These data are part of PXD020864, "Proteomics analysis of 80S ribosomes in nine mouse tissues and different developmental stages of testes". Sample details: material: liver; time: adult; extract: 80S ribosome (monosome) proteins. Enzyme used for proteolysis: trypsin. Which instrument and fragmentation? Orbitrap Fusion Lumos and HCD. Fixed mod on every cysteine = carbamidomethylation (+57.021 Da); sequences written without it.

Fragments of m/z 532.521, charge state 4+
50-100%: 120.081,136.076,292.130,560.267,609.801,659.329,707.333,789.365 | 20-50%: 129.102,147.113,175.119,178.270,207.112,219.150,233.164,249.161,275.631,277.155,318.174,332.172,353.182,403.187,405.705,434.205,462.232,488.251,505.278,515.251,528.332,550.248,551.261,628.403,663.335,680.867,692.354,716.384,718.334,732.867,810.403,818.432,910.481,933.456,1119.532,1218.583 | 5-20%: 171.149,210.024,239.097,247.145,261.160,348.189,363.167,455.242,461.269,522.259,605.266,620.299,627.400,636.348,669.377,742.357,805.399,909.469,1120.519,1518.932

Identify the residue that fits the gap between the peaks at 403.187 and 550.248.
Observed 147.061, residue mass 147.068, matched to phenylalanine (F).

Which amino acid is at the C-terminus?
The residue is lysine (K).

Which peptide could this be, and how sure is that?
  AHGHFLFVVGEDDKNLNSK, very strong

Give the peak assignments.
120.081 → immonium F
129.102 → y1-H2O
147.113 → y1
219.150 → int. FV-CO
233.164 → int. FL-CO
247.145 → int. FV
261.160 → int. FL
275.631 → b5^2
332.172 → b6^2
348.189 → y3
403.187 → b4
405.705 → b7^2
455.242 → b8^2
461.269 → y4
522.259 → a5
550.248 → b5
551.261 → y10-H2O^2
560.267 → y10^2
609.801 → y11^2
659.329 → y12^2
663.335 → b6
732.867 → y13^2
810.403 → b7
818.432 → y7
909.469 → b8
933.456 → y8
1119.532 → y10
1218.583 → y11

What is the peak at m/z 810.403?
The peak at m/z 810.403 belongs to b7, i.e. the first 7 residues (AHGHFLF), charge 1+.

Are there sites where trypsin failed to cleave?
The number of missed sites is 1: after K14.